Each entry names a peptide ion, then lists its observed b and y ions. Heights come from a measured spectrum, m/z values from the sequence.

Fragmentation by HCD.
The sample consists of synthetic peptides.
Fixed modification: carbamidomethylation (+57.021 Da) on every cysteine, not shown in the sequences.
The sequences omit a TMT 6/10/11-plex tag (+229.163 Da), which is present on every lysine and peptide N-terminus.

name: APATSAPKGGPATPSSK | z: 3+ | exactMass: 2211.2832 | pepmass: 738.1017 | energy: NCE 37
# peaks
301.207,1000 (b(1))
324.200,20 (y(4)^2)
376.276,120 (y(1))
398.260,30 (b(2))
463.308,70 (y(2))
469.297,60 (b(3))
550.340,40 (y(3))
570.345,60 (b(4))
591.866,140 (b(8)^2)
620.377,80 (b(9)^2)
647.393,580 (y(4))
648.887,170 (b(10)^2)
657.377,110 (b(5))
697.414,20 (b(11)^2)
728.414,210 (b(6))
732.932,140 (b(12)^2)
742.945,550 (y(11)^2)
748.440,120 (y(5))
778.464,100 (y(12)^2)
783.456,200 (b(13)^2)
819.477,20 (y(6))
821.980,70 (y(13)^2)
872.504,80 (y(14)^2)
875.499,10 (b(15)^2)
908.022,30 (y(15)^2)
916.530,90 (y(7))
919.015,10 (b(16)^2)
956.549,470 (y(16)^2)
973.552,50 (y(8))
1030.573,120 (y(9))
1484.884,20 (y(11))

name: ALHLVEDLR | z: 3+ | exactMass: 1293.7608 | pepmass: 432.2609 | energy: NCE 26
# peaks
175.119,60 (y(1))
276.179,1000 (b(3)^2)
288.203,880 (y(2))
301.207,50 (b(1))
316.174,10 (y(5)^2)
332.721,480 (b(4)^2)
372.716,30 (y(6)^2)
382.255,140 (b(5)^2)
403.230,70 (y(3))
414.291,420 (b(2))
441.246,20 (y(7)^2)
446.776,80 (b(6)^2)
504.290,460 (b(7)^2)
532.273,330 (y(4))
551.350,540 (b(3))
631.341,470 (y(5))
664.434,40 (b(4))
744.425,180 (y(6))

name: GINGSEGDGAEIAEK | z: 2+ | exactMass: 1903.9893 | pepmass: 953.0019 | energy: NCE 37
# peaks
287.192,640 (b(1))
376.276,990 (y(1))
400.276,510 (b(2))
505.318,530 (y(2))
514.319,540 (b(3))
571.340,220 (b(4))
576.355,810 (y(3))
658.372,230 (b(5))
689.440,440 (y(4))
787.415,390 (b(6))
818.482,200 (y(5))
844.436,130 (b(7))
889.519,80 (y(6))
946.541,880 (y(7))
959.463,1000 (b(8))
1016.485,170 (b(9))
1061.568,80 (y(8))
1087.522,270 (b(10))
1118.589,300 (y(9))
1216.564,680 (b(11))
1247.632,100 (y(10))
1329.648,230 (b(12))
1334.664,80 (y(11))
1391.685,140 (y(12))
1400.686,170 (b(13))
1505.728,130 (y(13))
1529.728,150 (b(14))
1618.812,40 (y(14))

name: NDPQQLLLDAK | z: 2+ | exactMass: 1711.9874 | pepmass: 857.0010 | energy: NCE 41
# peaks
344.213,280 (b(1))
376.276,180 (y(1))
447.313,490 (y(2))
459.240,1000 (b(2))
556.293,40 (b(3))
562.340,130 (y(3))
675.424,110 (y(4))
684.351,110 (b(4))
788.508,100 (y(5))
812.410,190 (b(5))
901.592,40 (y(6))
925.494,110 (b(6))
1029.651,20 (y(7))
1038.578,50 (b(7))
1151.662,10 (b(8))
1254.762,50 (y(9))
1266.689,40 (b(9))

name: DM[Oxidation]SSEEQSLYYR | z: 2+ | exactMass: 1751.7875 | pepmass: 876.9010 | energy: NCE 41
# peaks
175.119,1000 (y(1))
338.182,200 (y(2))
345.197,940 (b(1))
492.233,70 (b(2))
501.246,210 (y(3))
579.265,70 (b(3))
614.330,170 (y(4))
666.297,80 (b(4))
701.362,160 (y(5))
795.339,150 (b(5))
829.420,360 (y(6))
924.382,130 (b(6))
958.463,260 (y(7))
1052.440,40 (b(7))
1087.505,160 (y(8))
1139.472,60 (b(8))
1174.537,450 (y(9))
1261.570,320 (y(10))

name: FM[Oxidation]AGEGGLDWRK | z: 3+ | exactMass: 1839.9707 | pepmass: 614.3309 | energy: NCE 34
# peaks
359.732,1000 (y(3)^2)
376.276,63 (y(1))
377.239,38 (b(1))
530.809,76 (y(7)^2)
623.841,13 (y(9)^2)
659.359,38 (y(10)^2)
781.375,13 (b(5))
1123.529,38 (b(9))